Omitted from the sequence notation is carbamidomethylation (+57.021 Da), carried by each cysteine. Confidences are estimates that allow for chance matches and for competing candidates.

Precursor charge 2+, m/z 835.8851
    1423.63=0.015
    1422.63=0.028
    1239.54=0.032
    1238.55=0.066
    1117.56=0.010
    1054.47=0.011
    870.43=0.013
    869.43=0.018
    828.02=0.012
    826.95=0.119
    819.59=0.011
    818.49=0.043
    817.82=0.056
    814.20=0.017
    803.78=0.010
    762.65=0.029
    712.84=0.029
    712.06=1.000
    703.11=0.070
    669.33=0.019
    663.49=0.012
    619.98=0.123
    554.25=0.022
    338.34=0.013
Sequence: FTPSPSGQTVDSEYR
Estimated confidence: 99%
PTMs: none | Chemical formula: C72H107N19O27 | Calculated mass: 1669.7584 Da | Error: -1.6 ppm | Matched intensity: 86% | Backbone bonds with an ion: 5 of 14
Explained peaks:
- y13++, 712.06
- y11++, 619.98
- precursor-H2O++, 826.95
- y13-H2O++, 703.11
- y11, 1238.55
- y11 isotope, 1239.54
- y14++, 762.65
- y13, 1422.63
- y4, 554.25
- y5, 669.33
- y13 isotope, 1423.63
- b11, 1117.56

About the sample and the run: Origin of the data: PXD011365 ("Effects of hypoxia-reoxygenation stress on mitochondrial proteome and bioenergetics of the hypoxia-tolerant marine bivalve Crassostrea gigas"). The sample was obtained from Magallana gigas. Sample details: material: gill mitochondria; extract: phosphoprotein-enriched mitochondrial proteins. Proteins were proteolysed with trypsin. Which fragmentation method? CID. Expect fragment mass errors of up to 0.5 m/z.